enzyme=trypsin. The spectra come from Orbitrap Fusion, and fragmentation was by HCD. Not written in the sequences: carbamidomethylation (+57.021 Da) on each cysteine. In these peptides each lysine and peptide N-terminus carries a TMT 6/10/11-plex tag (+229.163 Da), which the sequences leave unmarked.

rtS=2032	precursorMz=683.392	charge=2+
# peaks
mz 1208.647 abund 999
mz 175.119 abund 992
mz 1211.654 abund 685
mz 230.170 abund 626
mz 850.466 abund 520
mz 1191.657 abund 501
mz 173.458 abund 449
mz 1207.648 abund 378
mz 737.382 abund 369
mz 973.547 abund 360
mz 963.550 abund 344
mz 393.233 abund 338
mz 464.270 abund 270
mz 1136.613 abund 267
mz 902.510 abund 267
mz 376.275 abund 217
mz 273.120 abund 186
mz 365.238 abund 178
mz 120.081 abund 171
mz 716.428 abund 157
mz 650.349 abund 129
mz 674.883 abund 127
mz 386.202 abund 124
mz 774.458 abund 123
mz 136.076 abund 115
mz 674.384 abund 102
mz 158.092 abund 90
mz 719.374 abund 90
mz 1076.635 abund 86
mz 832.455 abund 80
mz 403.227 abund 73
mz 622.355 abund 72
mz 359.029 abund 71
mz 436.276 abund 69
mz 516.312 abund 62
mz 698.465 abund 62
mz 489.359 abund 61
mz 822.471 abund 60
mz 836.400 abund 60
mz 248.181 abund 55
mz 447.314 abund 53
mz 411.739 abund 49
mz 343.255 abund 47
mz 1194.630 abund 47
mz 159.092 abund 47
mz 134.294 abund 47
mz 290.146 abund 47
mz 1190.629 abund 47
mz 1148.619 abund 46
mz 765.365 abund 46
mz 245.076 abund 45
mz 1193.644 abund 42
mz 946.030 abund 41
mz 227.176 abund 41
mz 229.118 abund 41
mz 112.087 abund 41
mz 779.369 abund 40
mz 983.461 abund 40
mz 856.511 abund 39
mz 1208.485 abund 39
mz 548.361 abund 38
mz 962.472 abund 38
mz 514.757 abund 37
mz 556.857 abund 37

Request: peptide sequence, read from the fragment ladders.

Precursor (2+) at m/z 683.392: neutral mass 1364.769 Da.

Here is the y series, read from the C-terminus and starting from water plus a proton (19.018):
y1 175.119: +156.101 = R
y2 290.146: +115.027 = D
y3 403.227: +113.081 = L/I
y4 516.312: +113.085 = L/I
y6 716.428: +200.116 = possibly L/I + S, or T + V
y7 902.510: +186.082 = W
y8 973.547: +71.037 = A
Remainder from the last y ion to MH+: 392.23 = Y with the terminal +229.16

b series read N-terminus first; origin at a proton (1.007):
b1 393.233: +392.226 = Y with the terminal +229.16
b2 464.270: +71.037 = A
b3 650.349: +186.079 = W
b4 737.382: +87.033 = S
b5 850.466: +113.084 = L/I
b6 963.550: +113.084 = L/I
b7 1076.635: +113.085 = L/I
b8 1191.657: +115.022 = D
MH+ less water exceeds the last b ion by 156.11, corresponding to R

The matched peptide reads YAWSILLDR and has a calculated mass of 1364.766 Da. Caveat: nothing in these steps tells L from I.

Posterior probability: 0.99
Peak assignments: 175.119 [y1], 290.146 [y2], 403.227 [y3], 516.312 [y4], 716.428 [y6], 902.510 [y7], 973.547 [y8], 393.233 [b1], 464.270 [b2], 650.349 [b3], 737.382 [b4], 850.466 [b5], 963.550 [b6], 1076.635 [b7], 1191.657 [b8], 158.092 [y1-NH3], 273.120 [y2-NH3], 386.202 [y3-NH3], 719.374 [b4-H2O], 832.455 [b5-H2O], 365.238 [a1], 436.276 [a2], 622.355 [a3], 822.471 [a5], 674.384 [precursor-H2O(2+)], 674.883 [precursor-NH3(2+)], 227.176 [IL internal], 229.118 [LD internal], 112.087 [imm R-NH3], 136.076 [imm Y], 159.092 [imm W], 230.170 [tag ion]